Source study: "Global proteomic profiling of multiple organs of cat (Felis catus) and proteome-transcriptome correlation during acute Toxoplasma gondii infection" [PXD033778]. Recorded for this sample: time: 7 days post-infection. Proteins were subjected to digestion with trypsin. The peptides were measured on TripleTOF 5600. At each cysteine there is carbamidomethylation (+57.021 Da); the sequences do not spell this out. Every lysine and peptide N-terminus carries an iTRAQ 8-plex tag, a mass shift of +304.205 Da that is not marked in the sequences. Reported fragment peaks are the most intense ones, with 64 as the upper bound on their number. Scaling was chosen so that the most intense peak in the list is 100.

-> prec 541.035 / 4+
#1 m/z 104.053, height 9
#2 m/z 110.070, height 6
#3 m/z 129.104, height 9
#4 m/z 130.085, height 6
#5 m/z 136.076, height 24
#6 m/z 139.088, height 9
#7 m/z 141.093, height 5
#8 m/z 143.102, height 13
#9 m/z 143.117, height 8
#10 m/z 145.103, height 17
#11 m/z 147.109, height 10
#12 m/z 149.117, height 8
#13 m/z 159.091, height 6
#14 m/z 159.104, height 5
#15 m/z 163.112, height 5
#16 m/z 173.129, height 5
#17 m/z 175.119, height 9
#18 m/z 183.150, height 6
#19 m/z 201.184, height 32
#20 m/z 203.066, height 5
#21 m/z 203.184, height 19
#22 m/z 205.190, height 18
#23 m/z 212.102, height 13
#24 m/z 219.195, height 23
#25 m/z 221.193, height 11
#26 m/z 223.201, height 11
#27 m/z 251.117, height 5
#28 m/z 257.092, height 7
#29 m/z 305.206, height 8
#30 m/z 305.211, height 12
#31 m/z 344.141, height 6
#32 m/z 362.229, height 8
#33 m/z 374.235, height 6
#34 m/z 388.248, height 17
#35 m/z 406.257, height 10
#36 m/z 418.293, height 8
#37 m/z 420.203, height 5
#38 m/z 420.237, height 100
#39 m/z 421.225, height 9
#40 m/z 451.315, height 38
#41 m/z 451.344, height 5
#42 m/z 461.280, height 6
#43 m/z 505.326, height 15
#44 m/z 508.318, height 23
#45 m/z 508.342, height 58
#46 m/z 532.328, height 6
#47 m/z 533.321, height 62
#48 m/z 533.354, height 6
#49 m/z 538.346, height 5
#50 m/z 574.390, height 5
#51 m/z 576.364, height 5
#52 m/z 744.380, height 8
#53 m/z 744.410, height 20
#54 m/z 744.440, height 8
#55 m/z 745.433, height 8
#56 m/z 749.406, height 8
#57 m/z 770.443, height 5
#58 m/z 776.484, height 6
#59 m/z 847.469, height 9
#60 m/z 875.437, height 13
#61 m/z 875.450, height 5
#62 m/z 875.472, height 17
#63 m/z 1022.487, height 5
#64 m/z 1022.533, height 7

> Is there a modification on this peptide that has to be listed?
The answer is no.

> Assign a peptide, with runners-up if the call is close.
DIPNMFMDSAGGLGK
Conf.: 99%

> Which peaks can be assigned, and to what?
{"451.315": "y1", "508.342": "y2", "420.237": "b1", "533.321": "b2", "744.410": "b4", "875.450": "b5", "1022.533": "b6", "505.326": "a2", "104.053": "imm M", "305.211": "whole tag"}

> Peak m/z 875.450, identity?
The ion b5 gives the peak at m/z 875.450; it corresponds to the first 5 residues (DIPNM), charge 1+.

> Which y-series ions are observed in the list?
y1 and y2.

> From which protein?
Erlin (ERLIN2, A0ABI7ZYQ8), residues 306 to 320.

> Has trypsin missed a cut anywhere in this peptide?
Missed cleavages: none.